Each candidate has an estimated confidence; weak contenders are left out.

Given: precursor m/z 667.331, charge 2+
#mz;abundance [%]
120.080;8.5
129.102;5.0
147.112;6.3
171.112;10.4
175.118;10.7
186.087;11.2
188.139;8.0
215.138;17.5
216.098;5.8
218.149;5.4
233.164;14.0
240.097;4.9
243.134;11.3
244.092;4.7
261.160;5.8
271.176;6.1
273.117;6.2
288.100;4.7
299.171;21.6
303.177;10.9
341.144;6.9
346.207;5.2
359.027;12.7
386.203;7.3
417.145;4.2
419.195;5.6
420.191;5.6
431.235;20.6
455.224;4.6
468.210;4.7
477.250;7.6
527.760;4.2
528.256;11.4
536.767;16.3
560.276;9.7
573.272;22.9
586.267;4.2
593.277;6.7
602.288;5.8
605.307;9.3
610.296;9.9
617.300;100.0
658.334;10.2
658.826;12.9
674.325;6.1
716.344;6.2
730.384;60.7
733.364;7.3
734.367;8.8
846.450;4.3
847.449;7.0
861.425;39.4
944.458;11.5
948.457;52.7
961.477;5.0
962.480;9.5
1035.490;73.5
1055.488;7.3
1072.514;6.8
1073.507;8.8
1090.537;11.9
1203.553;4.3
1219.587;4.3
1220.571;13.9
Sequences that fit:
#1 LGQSSMLGEQGAR - firm
Formula: C53H92N18O20S
Theoretical neutral mass: 1332.6456 Da
Share of listed intensity explained: 60%
Bond coverage: 11 of 12
Protein's organism: Homo sapiens
Order not fixed by the main ion series: G11-A12
Peak annotations:
175.118,y1 +R
303.177,y3 +GA
431.235,y4 +Q
560.276,y5 +E
617.300,y6 +G
730.384,y7 +L
861.425,y8 +M
948.457,y9 +S
1035.490,y10 +S
1220.571,y12 +GQ
171.112,b2 +LG
299.171,b3 +Q
386.203,b4 +S
573.272,y11-H2O(2+)
455.224,b5-H2O
586.267,b6-H2O
271.176,a3
186.087,int. GQ
216.098,int. QS
273.117,int. GQS
419.195,int. SSML

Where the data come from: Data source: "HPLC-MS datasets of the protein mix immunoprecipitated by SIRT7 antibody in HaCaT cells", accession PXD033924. This one is from Homo sapiens. Enzyme: trypsin. For these measurements the instrument was Orbitrap Fusion and fragmentation was done by HCD.